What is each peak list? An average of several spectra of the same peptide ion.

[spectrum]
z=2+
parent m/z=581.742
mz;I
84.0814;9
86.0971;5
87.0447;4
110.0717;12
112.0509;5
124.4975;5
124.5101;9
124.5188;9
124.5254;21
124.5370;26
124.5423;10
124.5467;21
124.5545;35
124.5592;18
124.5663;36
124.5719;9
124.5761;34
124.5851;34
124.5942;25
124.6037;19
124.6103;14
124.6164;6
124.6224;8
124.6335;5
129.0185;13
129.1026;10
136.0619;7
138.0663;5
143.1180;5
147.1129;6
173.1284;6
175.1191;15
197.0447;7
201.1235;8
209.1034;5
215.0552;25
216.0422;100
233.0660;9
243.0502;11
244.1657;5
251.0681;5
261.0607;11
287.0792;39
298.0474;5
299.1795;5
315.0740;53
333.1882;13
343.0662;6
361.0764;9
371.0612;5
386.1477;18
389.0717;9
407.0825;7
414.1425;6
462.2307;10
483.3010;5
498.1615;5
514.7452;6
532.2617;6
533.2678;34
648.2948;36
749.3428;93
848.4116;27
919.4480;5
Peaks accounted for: [(173.1284, "internal VT-CO"), (175.1191, "y1"), (201.1235, "internal VT"), (216.0422, "a1"), (287.0792, "a2"), (315.0740, "b2"), (333.1882, "y3"), (386.1477, "a3"), (414.1425, "b3"), (462.2307, "y4"), (533.2678, "y5"), (648.2948, "y6"), (749.3428, "y7"), (848.4116, "y8"), (919.4480, "y9")]
Ranked matches:
1. Y(ph)AVTDAESAR (confidence 99%)
Mods: phosphorylation on Y1
Molecular formula: C45H72N13O21P
Monoisotopic mass: 1161.4703 Da
Intensity explained: 45%
Source protein: Anaerobic glycerol-3-phosphate dehydrogenase subunit A (glpA, P0A9C0)
Residues: 60-69
Protein's organism: Escherichia coli

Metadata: Sample origin: Escherichia coli. MS/MS fragmentation: HCD.